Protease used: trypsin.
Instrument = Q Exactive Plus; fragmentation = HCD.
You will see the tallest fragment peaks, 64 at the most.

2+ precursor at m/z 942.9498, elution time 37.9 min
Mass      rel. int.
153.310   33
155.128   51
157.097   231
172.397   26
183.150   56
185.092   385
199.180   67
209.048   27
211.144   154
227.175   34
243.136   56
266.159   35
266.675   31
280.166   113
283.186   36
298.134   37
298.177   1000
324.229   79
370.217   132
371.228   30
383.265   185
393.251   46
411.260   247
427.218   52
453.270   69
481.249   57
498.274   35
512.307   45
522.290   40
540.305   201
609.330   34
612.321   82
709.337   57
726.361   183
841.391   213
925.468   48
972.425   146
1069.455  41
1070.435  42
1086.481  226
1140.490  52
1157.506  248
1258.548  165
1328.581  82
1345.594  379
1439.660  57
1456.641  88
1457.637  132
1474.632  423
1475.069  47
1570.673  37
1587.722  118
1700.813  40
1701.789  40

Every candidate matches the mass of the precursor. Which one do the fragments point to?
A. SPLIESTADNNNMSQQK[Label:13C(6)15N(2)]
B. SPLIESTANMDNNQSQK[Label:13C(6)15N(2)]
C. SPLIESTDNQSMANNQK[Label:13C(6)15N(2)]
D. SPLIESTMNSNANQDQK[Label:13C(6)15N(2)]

The peptide is SPLIESTANMDNNQSQK[Label:13C(6)15N(2)] (B). b and y ion matches: 14 for A, 19 for B, 12 for C and 12 for D.

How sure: confident
Assignments:
298.177,b(3)
1474.632,y(13)
185.092,b(2)
1345.594,y(12)
1157.506,y(10)
411.260,b(4)
157.097,a(2)
1086.481,y(9)
841.391,y(7)
540.305,b(5)
383.265,a(4)
726.361,y(6)
1258.548,y(11)
211.144,internal-PL
972.425,y(8)
370.217,y(3)
1457.637,y(13)-18+i
1587.722,y(14)
280.166,b(3)-18
1456.641,y(13)-18
1328.581,y(12)-17
612.321,y(5)
324.229,internal-PLI
453.270,internal-PLIE
199.180,internal-LI-28
481.249,y(4)-17
709.337,y(6)-17
183.150,internal-PL-28
243.136,internal-IE
1140.490,y(10)-17
155.128,y(1)
393.251,b(4)-18
512.307,a(5)
1069.455,y(9)-17
522.290,b(5)-18
1700.813,y(15)
1570.673,y(14)-17
283.186,y(2)
266.159,y(2)-17
498.274,y(4)
227.175,internal-LI
609.330,b(6)-18